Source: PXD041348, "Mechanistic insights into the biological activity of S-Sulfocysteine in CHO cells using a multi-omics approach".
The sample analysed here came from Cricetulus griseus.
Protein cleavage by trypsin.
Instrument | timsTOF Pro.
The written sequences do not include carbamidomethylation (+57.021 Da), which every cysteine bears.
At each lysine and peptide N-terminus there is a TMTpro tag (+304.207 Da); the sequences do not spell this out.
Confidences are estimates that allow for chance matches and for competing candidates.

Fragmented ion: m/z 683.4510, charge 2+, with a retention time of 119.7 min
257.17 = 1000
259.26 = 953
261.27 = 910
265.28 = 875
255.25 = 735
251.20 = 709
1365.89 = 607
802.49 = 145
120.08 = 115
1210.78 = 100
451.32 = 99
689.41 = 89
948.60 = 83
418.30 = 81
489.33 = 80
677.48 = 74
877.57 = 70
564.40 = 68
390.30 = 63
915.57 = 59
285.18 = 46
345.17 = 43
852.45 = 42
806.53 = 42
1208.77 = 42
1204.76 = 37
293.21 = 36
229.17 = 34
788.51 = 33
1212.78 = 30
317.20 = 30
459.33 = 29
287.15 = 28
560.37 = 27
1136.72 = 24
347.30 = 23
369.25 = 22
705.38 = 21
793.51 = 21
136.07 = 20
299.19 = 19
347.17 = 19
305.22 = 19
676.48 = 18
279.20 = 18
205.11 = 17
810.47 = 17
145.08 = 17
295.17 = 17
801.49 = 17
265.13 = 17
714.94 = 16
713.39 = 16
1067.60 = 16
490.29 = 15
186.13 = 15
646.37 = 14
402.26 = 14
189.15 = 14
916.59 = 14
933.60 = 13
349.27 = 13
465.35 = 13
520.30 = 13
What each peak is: 390.30 (a1), 418.30 (b1), 451.32 (y1), 489.33 (b2), 560.37 (b3), 564.40 (y2), 677.48 (y3), 689.41 (b4), 788.51 (y4-H2O), 802.49 (b5), 806.53 (y4), 877.57 (y5), 915.57 (b6), 948.60 (y6), 1365.89 (p)
Top candidate: IAAELLK [high]
Mods: only the fixed ones
Monoisotopic mass: 1364.8888 Da
Error: -1.0 ppm
Intensity explained: 20%
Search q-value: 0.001